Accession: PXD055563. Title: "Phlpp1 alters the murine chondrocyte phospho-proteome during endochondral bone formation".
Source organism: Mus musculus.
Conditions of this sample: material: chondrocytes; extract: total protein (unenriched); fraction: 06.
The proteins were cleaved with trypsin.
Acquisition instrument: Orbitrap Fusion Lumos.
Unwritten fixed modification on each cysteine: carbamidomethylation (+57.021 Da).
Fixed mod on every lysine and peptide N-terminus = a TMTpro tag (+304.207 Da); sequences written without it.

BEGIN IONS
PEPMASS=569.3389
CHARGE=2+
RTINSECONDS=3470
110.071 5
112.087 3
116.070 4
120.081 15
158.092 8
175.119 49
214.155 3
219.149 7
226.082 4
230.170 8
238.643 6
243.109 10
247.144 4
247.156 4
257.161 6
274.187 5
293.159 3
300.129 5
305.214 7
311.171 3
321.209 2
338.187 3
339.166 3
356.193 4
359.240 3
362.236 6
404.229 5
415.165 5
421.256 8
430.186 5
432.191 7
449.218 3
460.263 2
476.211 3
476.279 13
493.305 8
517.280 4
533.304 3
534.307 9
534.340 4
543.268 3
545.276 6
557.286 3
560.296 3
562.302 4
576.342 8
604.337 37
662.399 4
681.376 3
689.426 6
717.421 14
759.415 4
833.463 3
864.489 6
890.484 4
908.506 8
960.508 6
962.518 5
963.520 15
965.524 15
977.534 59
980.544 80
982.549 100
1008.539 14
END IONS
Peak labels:
175.119 → y1 +R
274.187 → y2 +V
421.256 → y3 +F
534.340 → y4 +I
662.399 → y5 +Q
362.236 → b1 +G
476.279 → b2 +N
604.337 → b3 +Q
717.421 → b4 +I
864.489 → b5 +F
158.092 → y1-NH3
257.161 → y2-NH3
404.229 → y3-NH3
759.415 → y6-NH3
576.342 → a3
689.426 → a4
356.193 → int. NQI
112.087 → R-NH3 immonium
120.081 → F immonium
305.214 → tag ion
Candidates, best first:
- GNQIFVR (prob. 99%)
Formula: C45[13C]7H85N13[15N]2O13
Share of listed intensity explained: 32%
Bond coverage: 6 of 6
From protein: Myelin expression factor 2 (Myef2, Q8C854)
Location: 513-519
Precursor neutral mass: 1136.663 Da
Order not fixed by the main ion series: none